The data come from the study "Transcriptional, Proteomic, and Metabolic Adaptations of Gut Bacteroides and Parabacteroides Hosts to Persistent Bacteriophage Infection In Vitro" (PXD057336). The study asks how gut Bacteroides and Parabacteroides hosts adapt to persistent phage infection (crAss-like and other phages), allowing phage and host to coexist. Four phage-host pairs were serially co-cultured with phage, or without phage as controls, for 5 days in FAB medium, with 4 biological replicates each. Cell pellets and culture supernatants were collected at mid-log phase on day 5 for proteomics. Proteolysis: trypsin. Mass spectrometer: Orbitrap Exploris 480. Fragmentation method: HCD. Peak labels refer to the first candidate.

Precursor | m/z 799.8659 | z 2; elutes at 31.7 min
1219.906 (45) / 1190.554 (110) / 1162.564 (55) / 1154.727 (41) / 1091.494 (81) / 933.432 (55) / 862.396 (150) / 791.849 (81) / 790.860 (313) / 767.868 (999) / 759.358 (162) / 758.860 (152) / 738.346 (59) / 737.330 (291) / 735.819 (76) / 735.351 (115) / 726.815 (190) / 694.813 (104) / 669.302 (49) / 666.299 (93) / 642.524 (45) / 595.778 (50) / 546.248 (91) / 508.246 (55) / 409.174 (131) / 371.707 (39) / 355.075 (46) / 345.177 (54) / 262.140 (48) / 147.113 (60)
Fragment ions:
147.113 → y1
262.140 → y2
345.177 → y3-CH4SO
409.174 → y3
508.246 → y4
546.248 → b9^2
595.778 → b10^2
666.299 → b5
669.302 → b11^2
726.815 → b12^2
735.351 → y12^2
737.330 → b6
767.868 → parent-CH4SO^2
790.860 → parent-H2O^2
862.396 → y7
933.432 → y8
1091.494 → b9
1162.564 → a10
1190.554 → b10
Top hit: ENREHAPQEVM(+15.99)DK, almost certain
Chemical formula: C64H103N21O25S
Mass error: +1.1 ppm
Intensity explained: 78%
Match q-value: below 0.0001
Neutral mass: 1597.717 Da